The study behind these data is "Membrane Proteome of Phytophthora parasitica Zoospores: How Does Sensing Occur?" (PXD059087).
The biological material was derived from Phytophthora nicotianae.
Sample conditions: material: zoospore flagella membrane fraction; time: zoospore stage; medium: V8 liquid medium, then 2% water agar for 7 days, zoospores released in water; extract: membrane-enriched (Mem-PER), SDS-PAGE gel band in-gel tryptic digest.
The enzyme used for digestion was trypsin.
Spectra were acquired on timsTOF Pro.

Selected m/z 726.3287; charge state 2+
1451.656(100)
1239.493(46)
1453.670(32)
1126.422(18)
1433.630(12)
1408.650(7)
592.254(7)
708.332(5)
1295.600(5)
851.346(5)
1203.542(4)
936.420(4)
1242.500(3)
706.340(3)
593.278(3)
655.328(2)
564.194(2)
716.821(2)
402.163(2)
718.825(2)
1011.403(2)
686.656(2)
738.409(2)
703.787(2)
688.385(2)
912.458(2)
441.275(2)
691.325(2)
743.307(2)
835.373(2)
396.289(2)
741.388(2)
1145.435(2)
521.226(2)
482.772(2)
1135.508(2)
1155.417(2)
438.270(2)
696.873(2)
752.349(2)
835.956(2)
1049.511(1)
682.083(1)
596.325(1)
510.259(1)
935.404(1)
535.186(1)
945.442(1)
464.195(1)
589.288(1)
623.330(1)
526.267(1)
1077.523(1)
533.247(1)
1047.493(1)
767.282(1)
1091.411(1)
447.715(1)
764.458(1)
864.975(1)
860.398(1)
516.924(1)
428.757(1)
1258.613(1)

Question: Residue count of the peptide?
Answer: The peptide is 13 residues long.

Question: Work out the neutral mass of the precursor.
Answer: 1450.643 Da, from (m/z − 1.00728) × 2.

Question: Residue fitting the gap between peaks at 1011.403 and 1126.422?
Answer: A difference of 115.019 is observed; it matches asparagine (N) with deamidation, residue mass 115.027.

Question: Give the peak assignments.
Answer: 592.254 (y6) | 691.325 (y7 +V) | 851.346 (y8 +C(cam)) | 1011.403 (y9 +C(cam)) | 1126.422 (y10 +N(deam)) | 1239.493 (y11 +I) | 441.275 (b4) | 860.398 (b7 +C(cam)C(cam)V) | 743.307 (b6-H2O) | 1451.656 (precursor)

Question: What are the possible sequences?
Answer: LVIN(deam)C(cam)C(cam)VGESGDK
Assignment confidence: 99%

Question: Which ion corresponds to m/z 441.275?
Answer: The annotation at m/z 441.275 is b4, which stands for the first 4 residues (LVIN), charge 1+.